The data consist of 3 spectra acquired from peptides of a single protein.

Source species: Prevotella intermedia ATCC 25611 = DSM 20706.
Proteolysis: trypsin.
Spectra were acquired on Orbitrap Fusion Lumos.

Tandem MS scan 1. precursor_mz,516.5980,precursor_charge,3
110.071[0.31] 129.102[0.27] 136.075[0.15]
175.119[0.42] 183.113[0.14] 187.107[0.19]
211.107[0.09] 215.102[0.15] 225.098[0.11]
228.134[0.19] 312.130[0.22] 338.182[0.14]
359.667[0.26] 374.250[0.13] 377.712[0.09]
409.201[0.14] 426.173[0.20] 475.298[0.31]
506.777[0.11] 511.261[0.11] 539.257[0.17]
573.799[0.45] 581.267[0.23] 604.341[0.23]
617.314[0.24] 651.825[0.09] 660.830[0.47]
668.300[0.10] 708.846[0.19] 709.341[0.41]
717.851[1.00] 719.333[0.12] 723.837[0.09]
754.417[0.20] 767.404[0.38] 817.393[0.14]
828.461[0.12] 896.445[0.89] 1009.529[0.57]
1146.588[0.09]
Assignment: INSSHIEYETAKR
Match confidence: 99%
Close rivals: none in contention
Ions assigned: 175.119 is y1; 374.250 is y3; 475.298 is y4; 604.341 is y5; 767.404 is y6; 896.445 is y7; 1009.529 is y8; 1146.588 is y9; 573.799 is y9^2; 617.314 is y10^2; 660.830 is y11^2; 717.851 is y12^2; 228.134 is b2; 539.257 is b5; 651.825 is y11-H2O^2; 708.846 is y12-H2O^2; 709.341 is y12-NH3^2; 211.107 is b2-NH3; 511.261 is a5; 225.098 is int(SH); 312.130 is int(SSH); 338.182 is int(SHI); 426.173 is int(NSSH); 110.071 is immonium H; 136.075 is immonium Y

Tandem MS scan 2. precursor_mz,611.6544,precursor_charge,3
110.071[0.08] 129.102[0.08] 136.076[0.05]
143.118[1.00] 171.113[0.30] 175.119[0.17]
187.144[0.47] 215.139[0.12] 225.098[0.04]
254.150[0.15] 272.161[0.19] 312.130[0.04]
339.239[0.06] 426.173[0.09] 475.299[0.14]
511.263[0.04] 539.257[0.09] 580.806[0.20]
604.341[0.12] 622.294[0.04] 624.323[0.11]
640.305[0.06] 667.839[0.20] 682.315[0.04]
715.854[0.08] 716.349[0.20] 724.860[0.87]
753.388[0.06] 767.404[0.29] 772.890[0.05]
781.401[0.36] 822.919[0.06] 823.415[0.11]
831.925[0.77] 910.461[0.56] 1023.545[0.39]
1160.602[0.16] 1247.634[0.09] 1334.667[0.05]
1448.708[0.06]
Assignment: GITINSSHIE[Methyl]YETAKR
Match confidence: 90%
Close rivals: none in contention
Ions assigned: 175.119 is y1; 475.299 is y4; 604.341 is y5; 767.404 is y6; 910.461 is y7; 1023.545 is y8; 1160.602 is y9; 580.806 is y9^2; 1247.634 is y10; 624.323 is y10^2; 1334.667 is y11; 667.839 is y11^2; 1448.708 is y12; 724.860 is y12^2; 781.401 is y13^2; 831.925 is y14^2; 171.113 is b2; 272.161 is b3; 715.854 is y12-H2O^2; 716.349 is y12-NH3^2; 772.890 is y13-NH3^2; 822.919 is y14-H2O^2; 823.415 is y14-NH3^2; 254.150 is b3-H2O; 143.118 is a2; 187.144 is int(IT-CO); 215.139 is int(IT); 225.098 is int(SH); 312.130 is int(SSH); 426.173 is int(NSSH); 110.071 is immonium H; 136.076 is immonium Y

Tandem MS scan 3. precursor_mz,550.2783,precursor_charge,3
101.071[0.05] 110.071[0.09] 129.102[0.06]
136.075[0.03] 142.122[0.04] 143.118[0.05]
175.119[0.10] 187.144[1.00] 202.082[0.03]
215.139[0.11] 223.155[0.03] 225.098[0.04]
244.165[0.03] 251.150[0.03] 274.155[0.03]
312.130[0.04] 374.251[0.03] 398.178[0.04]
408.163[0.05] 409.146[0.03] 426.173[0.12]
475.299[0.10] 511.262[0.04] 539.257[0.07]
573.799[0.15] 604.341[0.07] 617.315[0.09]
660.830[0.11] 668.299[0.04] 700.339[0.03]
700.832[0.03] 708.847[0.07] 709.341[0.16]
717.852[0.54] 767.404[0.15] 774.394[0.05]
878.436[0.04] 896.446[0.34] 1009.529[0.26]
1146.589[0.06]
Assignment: TINSSHIEYETAKR
Match confidence: 99%
Close rivals: none in contention
Ions assigned: 175.119 is y1; 374.251 is y3; 475.299 is y4; 604.341 is y5; 767.404 is y6; 896.446 is y7; 1009.529 is y8; 1146.589 is y9; 573.799 is y9^2; 617.315 is y10^2; 660.830 is y11^2; 717.852 is y12^2; 774.394 is y13^2; 215.139 is b2; 878.436 is y7-H2O; 708.847 is y12-H2O^2; 709.341 is y12-NH3^2; 187.144 is a2; 202.082 is int(NS); 223.155 is int(HI-CO); 225.098 is int(SH); 251.150 is int(HI); 312.130 is int(SSH); 426.173 is int(NSSH); 110.071 is immonium H; 136.075 is immonium Y

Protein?
Elongation factor Tu (tuf, A0A2A6EK37).

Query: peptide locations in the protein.
GITINSSHIEYETAKR (62-77), TINSSHIEYETAKR (64-77), INSSHIEYETAKR (65-77).

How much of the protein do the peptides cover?
16 of 396 amino acid residues (4%).